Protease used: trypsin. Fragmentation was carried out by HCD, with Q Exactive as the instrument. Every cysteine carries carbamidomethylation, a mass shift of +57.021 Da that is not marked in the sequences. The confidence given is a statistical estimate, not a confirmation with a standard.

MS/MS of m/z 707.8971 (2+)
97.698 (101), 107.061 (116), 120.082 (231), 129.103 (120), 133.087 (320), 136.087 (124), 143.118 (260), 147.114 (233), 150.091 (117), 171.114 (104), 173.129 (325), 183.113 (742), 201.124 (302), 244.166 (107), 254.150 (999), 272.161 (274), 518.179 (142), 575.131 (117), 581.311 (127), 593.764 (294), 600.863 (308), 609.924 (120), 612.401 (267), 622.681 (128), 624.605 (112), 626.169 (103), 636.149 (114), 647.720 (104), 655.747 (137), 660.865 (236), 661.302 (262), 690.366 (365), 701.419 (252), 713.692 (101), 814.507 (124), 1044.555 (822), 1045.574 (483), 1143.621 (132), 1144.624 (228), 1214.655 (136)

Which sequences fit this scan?
  VTAVN[Deamidated]DIAEQLLK (0.98)

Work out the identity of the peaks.
* 147.114 = y1
* 701.419 = y6
* 814.507 = y7
* 1044.555 = y9
* 1143.621 = y10
* 1214.655 = y11
* 201.124 = b2
* 272.161 = b3
* 129.103 = y1-H2O
* 183.113 = b2-H2O
* 254.150 = b3-H2O
* 173.129 = a2
* 244.166 = a3
* 143.118 = internal AV-CO
* 171.114 = internal AV

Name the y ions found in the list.
y1, y6, y7, y9, y10 and y11.

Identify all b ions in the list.
b2 and b3.

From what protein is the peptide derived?
Spectrin beta chain (Sptbn2, Q68FG2, Mus musculus), residues 908 to 920.